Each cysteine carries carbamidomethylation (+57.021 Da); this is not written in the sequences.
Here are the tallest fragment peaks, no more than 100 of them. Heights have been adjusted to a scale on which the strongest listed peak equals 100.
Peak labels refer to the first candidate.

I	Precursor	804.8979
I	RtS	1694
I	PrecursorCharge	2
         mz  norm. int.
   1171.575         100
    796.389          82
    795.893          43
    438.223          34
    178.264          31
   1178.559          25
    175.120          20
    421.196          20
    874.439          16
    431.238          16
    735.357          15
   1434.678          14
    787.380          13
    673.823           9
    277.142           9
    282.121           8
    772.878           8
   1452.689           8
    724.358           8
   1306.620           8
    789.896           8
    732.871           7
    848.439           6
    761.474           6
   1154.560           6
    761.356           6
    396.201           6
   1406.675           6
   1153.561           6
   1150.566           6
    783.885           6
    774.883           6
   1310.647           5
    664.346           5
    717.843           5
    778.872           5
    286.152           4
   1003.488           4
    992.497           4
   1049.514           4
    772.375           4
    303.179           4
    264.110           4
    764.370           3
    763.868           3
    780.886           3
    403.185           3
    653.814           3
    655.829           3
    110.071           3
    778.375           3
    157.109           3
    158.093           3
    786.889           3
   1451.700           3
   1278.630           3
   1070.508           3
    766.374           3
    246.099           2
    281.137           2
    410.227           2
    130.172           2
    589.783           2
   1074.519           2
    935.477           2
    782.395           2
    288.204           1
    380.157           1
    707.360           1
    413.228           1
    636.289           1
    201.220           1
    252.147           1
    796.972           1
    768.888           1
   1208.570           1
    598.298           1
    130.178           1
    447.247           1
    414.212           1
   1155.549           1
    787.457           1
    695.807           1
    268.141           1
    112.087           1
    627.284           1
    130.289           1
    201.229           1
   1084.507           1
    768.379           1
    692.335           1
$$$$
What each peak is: y1 +R at 175.120, y2 +Q at 303.179, y3 +Q at 431.238, y7 at 761.356, y8 +L at 874.439, y9 +E at 1003.488, y10 +A at 1074.519, y11 +P at 1171.575, y12++ +R at 664.346, y13++ +H at 732.871, b3 +GSH at 282.121, b4 +R at 438.223, b7 +PAE at 735.357, b8 +L at 848.439, b9 +S at 935.477, b10 +G at 992.497, b11 +G at 1049.514, b12 +E at 1178.559, b12++ at 589.783, b13 +Q at 1306.620, b13++ at 653.814, b14 +Q at 1434.678, b14++ at 717.843, y1-H2O at 157.109, y1-NH3 at 158.093, y2-NH3 at 286.152, y3-H2O at 413.228, y3-NH3 at 414.212, y11-H2O at 1153.561, y12-NH3 at 1310.647, y12-NH3++ at 655.829, y13-NH3++ at 724.358, b3-H2O at 264.110, b4-NH3 at 421.196, a4 at 410.227, a7 at 707.360, a12 at 1150.566, a13 at 1278.630, a14 at 1406.675, precursor-H2O++ at 795.893, precursor-NH3++ at 796.389, Imm-H at 110.071, Imm-R-NH3 at 112.087, y11-H2O M+1 at 1154.560
Ranked matches:
1. GSHRPAELSGGEQQR (very high)
Modifications: none
Theoretical neutral mass: 1607.7764 Da
Share of listed intensity explained: 74%
Bond coverage: 13 of 14
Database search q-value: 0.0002
Protein: Lipoprotein-releasing system ATP-binding protein LolD (lolD, Q2K9R2)
Measured neutral mass: 1607.781 Da
Order not fixed by the main ion series: G1-S2

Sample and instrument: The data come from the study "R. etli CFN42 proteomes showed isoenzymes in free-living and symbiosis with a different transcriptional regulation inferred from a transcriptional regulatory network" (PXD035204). Source species: Rhizobium etli CFN 42. Conditions of this sample: strain: CFN42; material: bacteroids from root nodules; setting: symbiosis with Phaseolus vulgaris; time: 18 days post-inoculation. The digestion used trypsin. Instrument: LTQ; fragmentation: HCD.